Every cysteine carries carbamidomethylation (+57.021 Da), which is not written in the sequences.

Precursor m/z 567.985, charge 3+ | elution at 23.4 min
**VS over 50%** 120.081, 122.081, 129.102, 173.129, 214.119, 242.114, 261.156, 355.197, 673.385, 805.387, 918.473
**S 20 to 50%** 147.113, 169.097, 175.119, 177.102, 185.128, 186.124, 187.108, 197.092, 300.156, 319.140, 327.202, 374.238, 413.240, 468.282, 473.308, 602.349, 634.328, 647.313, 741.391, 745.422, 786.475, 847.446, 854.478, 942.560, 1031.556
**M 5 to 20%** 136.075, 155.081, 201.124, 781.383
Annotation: 147.113 y1+ | 261.156 y2+ | 374.238 y3+ | 473.308 y4+ | 602.349 y5+ | 673.385 y6+ | 786.475 y7+ | 942.560 y9+ | 187.108 b2+ | 129.102 y1-H2O+ | 169.097 b2-H2O+ | 300.156 internal AEV | 327.202 internal VIN | 413.240 internal VLAE
Possible peptides: {"VSSSAGTGIGVLAEVINK": 0.99}
Modifications: none
Elemental formula: C73H128N20O26
Calculated mass: 1700.9309 Da
Backbone bonds with an ion: 9 of 17
Observed mass: 1700.933 Da

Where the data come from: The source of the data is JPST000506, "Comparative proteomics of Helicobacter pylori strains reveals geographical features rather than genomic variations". The sample: organism: Helicobacter pylori. The peptides come from proteins digested with trypsin.